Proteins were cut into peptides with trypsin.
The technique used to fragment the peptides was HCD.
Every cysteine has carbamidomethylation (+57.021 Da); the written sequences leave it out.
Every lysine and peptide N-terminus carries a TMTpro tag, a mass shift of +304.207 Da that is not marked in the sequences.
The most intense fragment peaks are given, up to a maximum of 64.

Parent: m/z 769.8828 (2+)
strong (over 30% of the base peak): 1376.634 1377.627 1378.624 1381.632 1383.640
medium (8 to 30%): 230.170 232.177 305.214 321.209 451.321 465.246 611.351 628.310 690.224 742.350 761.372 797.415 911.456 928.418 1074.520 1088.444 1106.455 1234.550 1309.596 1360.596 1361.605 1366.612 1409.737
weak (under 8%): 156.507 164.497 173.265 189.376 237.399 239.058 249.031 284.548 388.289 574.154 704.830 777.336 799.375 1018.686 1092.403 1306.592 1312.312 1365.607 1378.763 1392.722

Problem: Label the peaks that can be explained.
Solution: y1 (451.32) | y2 (611.35) | y4 (797.42) | y5 (911.46) | y6 (1074.52) | b1 (465.25) | b2 (628.31) | b3 (742.35) | b4 (799.38) | b5 (928.42) | b6 (1088.44) | prec-NH3(2+) (761.37) | tag ion (305.21)

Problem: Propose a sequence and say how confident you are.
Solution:
#1 CYNGECK (99%)

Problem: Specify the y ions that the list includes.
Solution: y1, y2, y4, y5 and y6.